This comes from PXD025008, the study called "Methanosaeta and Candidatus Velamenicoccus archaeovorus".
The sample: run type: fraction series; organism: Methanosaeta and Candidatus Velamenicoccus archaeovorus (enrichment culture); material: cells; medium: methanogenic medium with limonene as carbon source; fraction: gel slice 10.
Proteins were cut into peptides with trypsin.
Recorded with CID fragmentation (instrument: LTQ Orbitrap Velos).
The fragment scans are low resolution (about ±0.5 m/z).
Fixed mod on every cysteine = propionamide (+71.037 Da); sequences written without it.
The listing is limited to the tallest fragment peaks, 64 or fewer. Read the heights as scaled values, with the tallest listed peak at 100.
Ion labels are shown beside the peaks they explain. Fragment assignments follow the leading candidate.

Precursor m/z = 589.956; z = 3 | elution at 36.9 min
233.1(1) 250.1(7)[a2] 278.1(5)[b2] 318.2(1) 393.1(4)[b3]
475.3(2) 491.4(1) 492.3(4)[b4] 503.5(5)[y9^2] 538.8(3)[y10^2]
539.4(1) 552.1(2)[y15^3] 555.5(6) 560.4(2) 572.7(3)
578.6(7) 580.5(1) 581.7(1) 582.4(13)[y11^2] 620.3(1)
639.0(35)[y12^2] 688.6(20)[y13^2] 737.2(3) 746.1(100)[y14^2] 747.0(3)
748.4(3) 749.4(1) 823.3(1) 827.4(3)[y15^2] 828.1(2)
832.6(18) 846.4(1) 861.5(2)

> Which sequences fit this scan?
NYDVISAPNGEEGFKK, probability 99%

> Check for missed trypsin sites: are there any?
Yes; the enzyme missed 1, after K15.